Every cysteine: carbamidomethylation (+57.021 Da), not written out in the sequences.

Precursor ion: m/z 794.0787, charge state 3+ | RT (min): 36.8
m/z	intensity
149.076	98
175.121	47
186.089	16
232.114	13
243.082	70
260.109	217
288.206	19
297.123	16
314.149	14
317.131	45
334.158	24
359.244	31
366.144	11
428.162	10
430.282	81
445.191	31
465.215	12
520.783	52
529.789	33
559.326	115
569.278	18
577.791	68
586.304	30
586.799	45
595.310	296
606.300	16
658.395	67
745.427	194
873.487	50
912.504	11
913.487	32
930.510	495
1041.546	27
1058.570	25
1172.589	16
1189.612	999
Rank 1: QHSVQVDQLRMQGQSVEAALR (very high, 99%)
Modified residues: none; Formula: C98H166N34O33S; Mass error: +2.7 ppm; Backbone bonds with an ion: 11 of 20; Protein match: NF-kappa-B essential modulator (IKBKG, Q9Y6K9); Taxon: Homo sapiens
Ions assigned: 175.121 y(1)+, 186.089 internal QG, 232.114 internal MQ-CO, 260.109 internal MQ, 288.206 y(2)+, 314.149 internal QGQ, 317.131 internal MQG, 359.244 y(3)+, 430.282 y(4)+, 445.191 internal MQGQ, 520.783 y(10)-H2O++, 529.789 y(10)++, 559.326 y(5)+, 586.304 y(11)-H2O++, 586.799 y(11)-NH3++, 595.310 y(11)++, 658.395 y(6)+, 745.427 y(7)+, 873.487 y(8)+, 912.504 y(9)-H2O+, 913.487 y(9)-NH3+, 930.510 y(9)+, 1041.546 y(10)-NH3+, 1058.570 y(10)+, 1172.589 y(11)-NH3+, 1189.612 y(11)+

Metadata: The sample was prepared from Homo sapiens. Fragmentation technique: HCD.